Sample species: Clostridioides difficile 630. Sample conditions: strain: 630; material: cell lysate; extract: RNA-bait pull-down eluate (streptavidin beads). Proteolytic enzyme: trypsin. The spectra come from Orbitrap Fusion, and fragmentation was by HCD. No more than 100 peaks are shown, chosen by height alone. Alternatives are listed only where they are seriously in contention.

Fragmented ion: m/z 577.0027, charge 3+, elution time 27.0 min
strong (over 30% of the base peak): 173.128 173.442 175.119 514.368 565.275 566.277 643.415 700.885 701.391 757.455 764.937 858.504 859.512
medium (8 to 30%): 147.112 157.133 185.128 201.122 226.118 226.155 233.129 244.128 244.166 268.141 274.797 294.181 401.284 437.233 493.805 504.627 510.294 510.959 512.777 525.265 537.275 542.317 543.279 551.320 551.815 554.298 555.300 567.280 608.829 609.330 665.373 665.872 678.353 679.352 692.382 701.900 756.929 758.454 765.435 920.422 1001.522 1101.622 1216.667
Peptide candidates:
  SLKALDDKTNELLLR | 99%
Modifications: none
Elemental formula: C75H133N21O25
Precursor mass error: +4.7 ppm
Bonds covered: 12 of 14
Protein: Tellurite associated resistance protein (CD630_16390, Q186J3)
Position in protein: 295-309
Species: Clostridioides difficile
Precursor neutral mass: 1727.986 Da
Peak identities: 175.12 y(1) +R | 401.28 y(3) +LL | 514.37 y(4) +L | 643.42 y(5) +E | 757.46 y(6) +N | 858.50 y(7) +T | 493.81 y(8) 2+ +K | 1101.62 y(9) +D | 551.32 y(9) 2+ | 1216.67 y(10) +D | 608.83 y(10) 2+ | 665.37 y(11) 2+ +L | 700.89 y(12) 2+ +A | 764.94 y(13) 2+ +K | 510.29 y(13) 3+ | 201.12 b(2) +SL | 542.32 y(9)-H2O 2+ | 692.38 y(12)-NH3 2+ | 173.13 a(2) | 157.13 internal-AL-CO | 185.13 internal-AL | 244.13 internal-DK | 609.33 y(10) 2+ 13C | 665.87 y(11) 2+ 13C | 701.39 y(12) 2+ 13C | 758.45 y(6) 13C | 765.44 y(13) 2+ 13C | 859.51 y(7) 13C